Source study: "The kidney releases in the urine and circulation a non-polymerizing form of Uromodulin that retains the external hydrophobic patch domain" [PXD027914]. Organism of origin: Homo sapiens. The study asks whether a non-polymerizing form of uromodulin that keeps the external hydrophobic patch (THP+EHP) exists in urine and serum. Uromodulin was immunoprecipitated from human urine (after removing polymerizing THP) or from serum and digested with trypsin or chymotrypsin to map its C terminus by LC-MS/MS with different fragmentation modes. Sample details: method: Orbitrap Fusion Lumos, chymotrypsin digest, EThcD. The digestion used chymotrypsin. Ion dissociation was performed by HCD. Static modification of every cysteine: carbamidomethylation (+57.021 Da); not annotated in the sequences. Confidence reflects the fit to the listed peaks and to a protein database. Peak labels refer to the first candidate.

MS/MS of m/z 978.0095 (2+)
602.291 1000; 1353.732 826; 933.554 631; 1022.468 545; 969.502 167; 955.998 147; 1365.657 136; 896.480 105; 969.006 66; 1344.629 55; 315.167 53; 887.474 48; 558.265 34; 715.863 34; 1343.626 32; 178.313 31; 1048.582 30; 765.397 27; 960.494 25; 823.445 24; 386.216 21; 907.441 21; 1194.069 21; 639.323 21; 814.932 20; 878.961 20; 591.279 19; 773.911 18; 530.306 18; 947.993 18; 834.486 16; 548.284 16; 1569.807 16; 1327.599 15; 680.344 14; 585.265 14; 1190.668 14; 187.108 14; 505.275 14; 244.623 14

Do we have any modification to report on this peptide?
No reportable modification.

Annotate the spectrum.
602.291: b6, 1353.732: y12, 933.554: y8, 1022.468: b10, 969.502: parent-NH3++, 969.006: parent-H2O++, 887.474: b17++, 715.863: b14-NH3++, 1048.582: y9, 765.397: b15-NH3++, 823.445: b16++, 386.216: b4, 907.441: b9, 639.323: b12++, 814.932: b16-NH3++, 878.961: b17-NH3++, 773.911: b15++, 834.486: y7, 1569.807: y14, 680.344: b13-NH3++, 585.265: b6-NH3

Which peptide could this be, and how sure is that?
TAGRTDPAHDVRVAVVQY
Posterior probability: 99%

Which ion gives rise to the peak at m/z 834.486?
m/z: 834.486 | Ion: y7 | Description: the last 7 residues (RVAVVQY), charge 1+

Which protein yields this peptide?
Collagen alpha-1(VI) chain (COL6A1, P12109), residues 861 to 878.

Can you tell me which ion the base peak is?
The peak at m/z 602.291 is assigned to b6, which represents the first 6 residues (TAGRTD), charge 1+.

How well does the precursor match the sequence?
Theoretical m/z 978.0083; mass error +1.2 ppm.